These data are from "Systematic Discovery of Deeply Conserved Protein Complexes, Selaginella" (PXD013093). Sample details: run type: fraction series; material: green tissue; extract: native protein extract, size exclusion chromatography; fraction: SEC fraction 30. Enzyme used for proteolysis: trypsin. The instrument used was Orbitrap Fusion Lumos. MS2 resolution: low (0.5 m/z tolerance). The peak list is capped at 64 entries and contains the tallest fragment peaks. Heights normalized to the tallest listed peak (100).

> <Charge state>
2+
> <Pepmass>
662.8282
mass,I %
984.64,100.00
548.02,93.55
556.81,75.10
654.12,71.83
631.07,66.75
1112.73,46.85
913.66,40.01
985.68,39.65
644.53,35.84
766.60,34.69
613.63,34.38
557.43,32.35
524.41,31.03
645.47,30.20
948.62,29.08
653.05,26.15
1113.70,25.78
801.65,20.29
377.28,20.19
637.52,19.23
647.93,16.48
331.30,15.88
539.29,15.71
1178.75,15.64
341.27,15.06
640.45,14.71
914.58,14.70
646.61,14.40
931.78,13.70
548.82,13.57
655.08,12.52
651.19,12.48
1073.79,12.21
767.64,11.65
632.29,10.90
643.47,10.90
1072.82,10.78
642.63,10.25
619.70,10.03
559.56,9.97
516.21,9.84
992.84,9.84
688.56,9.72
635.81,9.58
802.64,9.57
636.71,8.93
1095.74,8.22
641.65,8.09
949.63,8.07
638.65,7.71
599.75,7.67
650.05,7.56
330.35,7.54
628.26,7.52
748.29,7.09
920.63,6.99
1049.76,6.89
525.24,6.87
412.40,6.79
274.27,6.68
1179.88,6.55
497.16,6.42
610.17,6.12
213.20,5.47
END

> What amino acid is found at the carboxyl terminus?
Lysine [K].

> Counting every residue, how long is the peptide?
11 residues.

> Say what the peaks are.
984.64 is y8+, 556.81 is y9++, 654.12 is p-H2O++, 1112.73 is y9+, 913.66 is y7+, 985.68 is y8+ isotope, 766.60 is y6+, 613.63 is y10++, 524.41 is y4+, 948.62 is b8+, 1113.70 is y9+ isotope, 801.65 is b7+, 377.28 is y3+, 637.52 is y5+, 1178.75 is b10+, 341.27 is b3+, 914.58 is y7+ isotope, 767.64 is y6+ isotope, 559.56 is b5+, 688.56 is b6+, 802.64 is b7+ isotope, 1095.74 is y9-NH3+, 949.63 is b8+ isotope, 638.65 is y5+ isotope, 920.63 is a8+, 1049.76 is b9+, 525.24 is y4+ isotope, 412.40 is b4+, 1179.88 is b10+ isotope, 213.20 is b2+

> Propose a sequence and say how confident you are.
VLQAM(ox)ELM(ox)TEK
Confidence: very high

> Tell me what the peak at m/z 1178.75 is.
m/z 1178.75: b10+, the first 10 residues (VLQAMELMTE), charge 1+.

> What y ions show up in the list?
y3, y4, y5, y6, y7, y8, y9 and y10.